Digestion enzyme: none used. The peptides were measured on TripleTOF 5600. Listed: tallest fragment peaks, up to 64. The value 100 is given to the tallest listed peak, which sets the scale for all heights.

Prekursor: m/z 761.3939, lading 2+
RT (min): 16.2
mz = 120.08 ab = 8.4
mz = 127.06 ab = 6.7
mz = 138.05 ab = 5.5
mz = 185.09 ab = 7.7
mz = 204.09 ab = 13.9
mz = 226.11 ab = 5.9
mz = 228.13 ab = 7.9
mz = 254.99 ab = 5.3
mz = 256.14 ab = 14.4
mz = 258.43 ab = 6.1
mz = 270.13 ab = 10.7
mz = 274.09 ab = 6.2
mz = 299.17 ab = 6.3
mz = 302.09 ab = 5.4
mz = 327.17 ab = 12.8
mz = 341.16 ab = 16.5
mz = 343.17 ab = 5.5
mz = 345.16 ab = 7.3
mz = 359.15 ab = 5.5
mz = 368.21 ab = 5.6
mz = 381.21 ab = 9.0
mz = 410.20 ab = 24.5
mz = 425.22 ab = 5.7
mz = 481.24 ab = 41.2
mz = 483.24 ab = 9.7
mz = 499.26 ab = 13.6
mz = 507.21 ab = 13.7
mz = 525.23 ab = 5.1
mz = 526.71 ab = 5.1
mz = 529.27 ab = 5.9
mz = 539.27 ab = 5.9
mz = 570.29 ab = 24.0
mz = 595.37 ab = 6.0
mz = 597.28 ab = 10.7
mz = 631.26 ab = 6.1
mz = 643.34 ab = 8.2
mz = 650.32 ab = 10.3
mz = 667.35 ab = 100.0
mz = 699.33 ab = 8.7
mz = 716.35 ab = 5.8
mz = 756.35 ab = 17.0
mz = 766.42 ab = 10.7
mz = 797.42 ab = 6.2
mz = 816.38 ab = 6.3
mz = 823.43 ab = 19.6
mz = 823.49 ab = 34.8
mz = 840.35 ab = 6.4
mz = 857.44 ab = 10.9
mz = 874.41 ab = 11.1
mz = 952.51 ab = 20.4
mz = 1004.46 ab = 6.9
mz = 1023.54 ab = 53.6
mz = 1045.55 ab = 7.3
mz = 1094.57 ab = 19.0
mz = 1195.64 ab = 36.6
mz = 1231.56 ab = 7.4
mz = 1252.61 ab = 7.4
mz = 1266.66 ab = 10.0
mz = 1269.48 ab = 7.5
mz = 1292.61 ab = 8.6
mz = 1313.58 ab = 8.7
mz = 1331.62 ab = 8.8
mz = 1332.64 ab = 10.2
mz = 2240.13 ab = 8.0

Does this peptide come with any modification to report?
Yes. To report: acetylation on the N-terminus.

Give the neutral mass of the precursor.
In daltons, 1520.773, from (m/z − 1.00728) × 2.

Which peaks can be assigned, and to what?
667.35 = y7, 1023.54 = y11, 481.24 = b6-H2O, 1195.64 = b13, 410.20 = b5-H2O, 570.29 = b7, 952.51 = b11, 823.43 = y9, 1094.57 = y12, 756.35 = b9, 256.14 = b3, 499.26 = b6, 327.17 = b4, 766.42 = y8, 650.32 = y7-NH3, 1332.64 = b15-NH3, 1266.66 = y14, 1331.62 = b15-H2O, 699.33 = b8, 228.13 = a3, 185.09 = b2, 1252.61 = b14, 539.27 = y12-NH3++

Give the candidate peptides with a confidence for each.
[Acetyl]-AAAATAAEGVPSRGPPG
ID confidence: 0.99

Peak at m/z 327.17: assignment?
The m/z 327.17 peak is b4, meaning the first 4 residues (AAAA), charge 1+.

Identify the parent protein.
SH3KBP1-binding protein 1 (SHKBP1, Q8TBC3), residues 2 to 18.

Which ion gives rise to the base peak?
m/z: 667.35 | Ion: y7 | Description: the last 7 residues (PSRGPPG), charge 1+

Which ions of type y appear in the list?
y7, y8, y9, y11, y12 and y14.